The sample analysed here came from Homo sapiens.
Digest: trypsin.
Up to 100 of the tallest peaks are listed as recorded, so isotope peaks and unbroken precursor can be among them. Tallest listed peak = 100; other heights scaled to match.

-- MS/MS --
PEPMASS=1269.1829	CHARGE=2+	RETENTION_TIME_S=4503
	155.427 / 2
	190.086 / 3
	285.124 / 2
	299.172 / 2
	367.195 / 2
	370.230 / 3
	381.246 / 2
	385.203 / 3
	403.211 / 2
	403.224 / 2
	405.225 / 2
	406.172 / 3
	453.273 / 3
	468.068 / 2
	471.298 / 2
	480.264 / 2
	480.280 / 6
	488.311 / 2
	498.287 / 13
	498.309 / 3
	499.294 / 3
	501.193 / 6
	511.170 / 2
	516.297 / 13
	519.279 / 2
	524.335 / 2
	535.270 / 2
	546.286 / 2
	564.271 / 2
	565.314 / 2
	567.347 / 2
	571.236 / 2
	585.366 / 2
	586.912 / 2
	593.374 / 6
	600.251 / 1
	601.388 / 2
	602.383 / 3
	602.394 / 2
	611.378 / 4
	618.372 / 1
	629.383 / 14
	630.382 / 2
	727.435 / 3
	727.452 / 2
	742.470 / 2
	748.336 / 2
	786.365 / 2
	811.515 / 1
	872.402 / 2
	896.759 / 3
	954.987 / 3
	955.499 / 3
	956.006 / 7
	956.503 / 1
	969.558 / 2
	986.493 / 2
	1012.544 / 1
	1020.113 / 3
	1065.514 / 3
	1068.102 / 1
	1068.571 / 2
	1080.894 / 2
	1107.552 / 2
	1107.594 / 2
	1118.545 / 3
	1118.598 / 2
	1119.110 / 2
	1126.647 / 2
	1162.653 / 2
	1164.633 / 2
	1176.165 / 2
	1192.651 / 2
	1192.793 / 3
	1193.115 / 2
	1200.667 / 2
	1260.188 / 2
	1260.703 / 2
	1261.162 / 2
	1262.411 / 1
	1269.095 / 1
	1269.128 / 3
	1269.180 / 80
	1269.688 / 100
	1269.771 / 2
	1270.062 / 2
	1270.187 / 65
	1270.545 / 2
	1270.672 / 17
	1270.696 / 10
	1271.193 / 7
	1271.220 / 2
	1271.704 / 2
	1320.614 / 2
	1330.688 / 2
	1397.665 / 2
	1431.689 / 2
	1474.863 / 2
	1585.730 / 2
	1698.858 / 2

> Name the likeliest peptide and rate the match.
STLTLIPLLGVHEVVFAFVTDEH
Probability correct: 99%

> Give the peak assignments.
285.124  y2
381.246  int. PLLG
385.203  b4-H2O
403.224  b4
498.287  b5-H2O
499.294  b5-H2O 13C
501.193  y4
516.297  b5
600.251  y5
601.388  a6
611.378  b6-H2O
629.383  b6
630.382  b6 13C
954.987  y17++
969.558  b18++
1118.598  y20++
1260.188  precursor-H2O++
1269.180  precursor++
1269.688  precursor++ 13C
1270.187  precursor++ 13C2
1270.696  precursor++ 13C3
1585.730  y14
1698.858  y15

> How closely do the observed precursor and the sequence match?
Against the calculated m/z of 1269.1861, the error is -2.6 ppm.

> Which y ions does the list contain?
y2, y4, y5, y14, y15, y17 and y20.

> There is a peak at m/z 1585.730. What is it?
The peak at m/z 1585.730 belongs to y14, i.e. the last 14 residues (GVHEVVFAFVTDEH), charge 1+.

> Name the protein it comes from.
Glucagon receptor (GCGR, P47871), residues 350 to 372.